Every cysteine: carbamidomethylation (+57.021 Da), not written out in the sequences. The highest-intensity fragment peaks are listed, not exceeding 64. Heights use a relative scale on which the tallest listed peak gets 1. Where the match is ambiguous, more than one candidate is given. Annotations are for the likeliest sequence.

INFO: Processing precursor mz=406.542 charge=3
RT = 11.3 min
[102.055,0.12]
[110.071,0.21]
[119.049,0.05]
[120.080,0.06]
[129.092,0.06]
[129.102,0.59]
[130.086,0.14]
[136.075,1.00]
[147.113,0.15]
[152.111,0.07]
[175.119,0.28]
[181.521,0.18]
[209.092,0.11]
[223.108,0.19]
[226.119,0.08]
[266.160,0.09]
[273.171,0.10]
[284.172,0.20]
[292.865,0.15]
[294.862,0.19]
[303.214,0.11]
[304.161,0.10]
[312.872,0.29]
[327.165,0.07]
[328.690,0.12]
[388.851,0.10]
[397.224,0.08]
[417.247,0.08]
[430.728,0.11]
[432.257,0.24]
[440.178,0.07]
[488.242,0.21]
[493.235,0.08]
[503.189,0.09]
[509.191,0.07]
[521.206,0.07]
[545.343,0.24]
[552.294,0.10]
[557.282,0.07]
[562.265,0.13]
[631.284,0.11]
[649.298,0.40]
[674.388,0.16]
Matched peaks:
y1 147.113
y2 303.214
y2++ 152.111
y3 432.257
y4 545.343
y4++ 273.171
y5 674.388
y7++ 430.728
y8++ 488.242
y9++ 552.294
y1-H2O 129.102
y1-NH3 130.086
y5-H2O++ 328.690
b2-NH3 226.119
imm E 102.055
Peptide: NKDGEELERK
ID confidence: firm
Not ruled out: nothing close
PTMs: none

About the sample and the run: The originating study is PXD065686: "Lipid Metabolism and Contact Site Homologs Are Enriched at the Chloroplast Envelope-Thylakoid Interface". Organism(s): Lathyrus oleraceus. Recorded for this sample: material: chloroplast membrane fraction; extract: sucrose gradient membrane fraction, in-gel tryptic digest. The protein sample was treated with trypsin for digestion. Instrument = Orbitrap Eclipse.